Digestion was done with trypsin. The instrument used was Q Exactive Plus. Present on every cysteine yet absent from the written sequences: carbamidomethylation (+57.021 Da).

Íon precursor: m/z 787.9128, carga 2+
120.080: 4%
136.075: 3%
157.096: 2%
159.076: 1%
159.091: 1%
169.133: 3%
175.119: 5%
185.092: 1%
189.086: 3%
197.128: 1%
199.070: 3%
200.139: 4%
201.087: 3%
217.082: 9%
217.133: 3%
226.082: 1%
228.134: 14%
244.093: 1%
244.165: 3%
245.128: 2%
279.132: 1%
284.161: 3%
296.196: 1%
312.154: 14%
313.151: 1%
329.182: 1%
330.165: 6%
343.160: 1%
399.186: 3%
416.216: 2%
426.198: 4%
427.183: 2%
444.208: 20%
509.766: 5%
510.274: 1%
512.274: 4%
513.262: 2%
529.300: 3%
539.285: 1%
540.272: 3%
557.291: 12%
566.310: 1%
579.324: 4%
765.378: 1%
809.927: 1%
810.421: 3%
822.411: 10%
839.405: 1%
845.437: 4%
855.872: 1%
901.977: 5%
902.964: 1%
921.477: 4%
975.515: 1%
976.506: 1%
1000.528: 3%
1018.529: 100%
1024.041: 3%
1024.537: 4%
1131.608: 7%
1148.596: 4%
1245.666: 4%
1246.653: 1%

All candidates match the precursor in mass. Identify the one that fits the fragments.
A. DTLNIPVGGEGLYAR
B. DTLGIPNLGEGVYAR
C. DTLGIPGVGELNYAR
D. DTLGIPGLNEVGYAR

DTLNIPVGGEGLYAR, choice A. b and y ions matched: 13 for A, 4 for B, 8 for C and 5 for D.

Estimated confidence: high
Ions assigned: y1 175.119 | y5 579.324 | y8 822.411 | y9 921.477 | y10 1018.529 | y10^2 509.766 | y11 1131.608 | y11^2 566.310 | y12 1245.666 | b2 217.082 | b3 330.165 | b4 444.208 | b5 557.291 | y10-18 1000.528 | b2-18 199.070 | b3-18 312.154 | b4-18 426.198 | b4-17 427.183 | b5-18 539.285 | b12-18 1148.596 | a2 189.086 | a4 416.216 | a5 529.300 | int(VG) 157.096 | int(PV-28) 169.133 | int(PV) 197.128 | int(LN-28) 200.139 | int(GGE-18) 226.082 | int(LN) 228.134 | int(GGE) 244.093 | int(TLN) 329.182 | int(VGGE) 343.160 | immonium Y 136.075